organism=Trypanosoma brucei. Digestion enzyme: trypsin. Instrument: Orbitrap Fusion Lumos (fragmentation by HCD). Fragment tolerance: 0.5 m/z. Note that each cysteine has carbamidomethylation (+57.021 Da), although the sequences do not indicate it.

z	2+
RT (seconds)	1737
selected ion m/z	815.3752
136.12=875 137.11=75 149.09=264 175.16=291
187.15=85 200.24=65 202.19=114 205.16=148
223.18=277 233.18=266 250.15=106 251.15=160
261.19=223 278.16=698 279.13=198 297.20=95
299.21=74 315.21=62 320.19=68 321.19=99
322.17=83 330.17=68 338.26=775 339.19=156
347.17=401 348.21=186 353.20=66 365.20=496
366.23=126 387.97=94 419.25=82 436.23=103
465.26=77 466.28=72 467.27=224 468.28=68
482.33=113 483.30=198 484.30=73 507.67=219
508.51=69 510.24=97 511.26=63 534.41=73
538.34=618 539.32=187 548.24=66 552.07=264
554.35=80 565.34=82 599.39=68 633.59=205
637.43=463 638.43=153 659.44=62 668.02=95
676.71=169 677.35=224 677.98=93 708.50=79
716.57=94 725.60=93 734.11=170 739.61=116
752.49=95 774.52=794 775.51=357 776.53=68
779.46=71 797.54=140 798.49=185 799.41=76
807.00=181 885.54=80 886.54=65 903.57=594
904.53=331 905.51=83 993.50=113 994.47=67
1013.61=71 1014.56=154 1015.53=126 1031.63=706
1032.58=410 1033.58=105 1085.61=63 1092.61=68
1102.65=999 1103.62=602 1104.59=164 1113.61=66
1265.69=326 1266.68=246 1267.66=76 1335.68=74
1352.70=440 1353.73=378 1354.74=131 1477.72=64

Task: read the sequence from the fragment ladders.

Precursor at m/z 815.3752 and 2+, hence neutral mass 1628.736 Da.

Reading from the C-terminal end, the y series starts at water plus a proton (19.018):
y1 175.16: +156.14 = R
y2 338.26: +163.10 = Y
y3 467.27: +129.01 = E
y4 538.34: +71.07 = A
y5 637.43: +99.09 = V
y6 774.52: +137.09 = H
y7 903.57: +129.05 = E
y8 1031.63: +128.06 = K/Q
y9 1102.65: +71.02 = A
y10 1265.69: +163.04 = Y
y11 1352.70: +87.01 = S
The gap from the last y ion to the whole peptide (MH+) is 277.04, which corresponds to maybe N + Y; order not shown

The b series goes from the N-terminus, and its starting value is a proton (1.007):
b2 278.16: +277.15 = maybe N + Y; order not shown
b3 365.20: +87.04 = S
b5 599.39: +234.19 = maybe A + Y, or F + S, or H + P, or M(+15.99) + S; order not shown
b 993.50: +394.11 = a gap, not read here
b 1092.61: +99.11 = V

From these steps alone: [gap 277.15]SYA(K/Q)EHVAEYR.

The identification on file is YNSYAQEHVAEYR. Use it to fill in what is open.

- YN: calculated 277.106, observed 277.15
The whole peptide comes to 1628.722 Da, against 1628.736 measured.

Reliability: 99%
Annotation: 175.16 = y1, 338.26 = y2, 467.27 = y3, 538.34 = y4, 637.43 = y5, 774.52 = y6, 387.97 = y6++, 903.57 = y7, 1031.63 = y8, 1102.65 = y9, 552.07 = y9++, 1265.69 = y10, 633.59 = y10++, 1352.70 = y11, 734.11 = y12++, 278.16 = b2, 365.20 = b3, 599.39 = b5, 993.50 = b8, 1092.61 = b9, 320.19 = y2-H2O, 321.19 = y2-NH3, 885.54 = y7-H2O, 1013.61 = y8-H2O, 1014.56 = y8-NH3, 1085.61 = y9-NH3, 1335.68 = y11-NH3, 668.02 = y11-H2O++, 261.19 = b2-NH3, 347.17 = b3-H2O, 510.24 = b4-H2O, 250.15 = a2, 366.23 = b3 isotope, 468.28 = y3 isotope, 539.32 = y4 isotope, 638.43 = y5 isotope, 775.51 = y6 isotope, 904.53 = y7 isotope, 994.47 = b8 isotope, 1015.53 = y8-NH3 isotope, 1032.58 = y8 isotope, 1103.62 = y9 isotope, 1266.68 = y10 isotope, 1353.73 = y11 isotope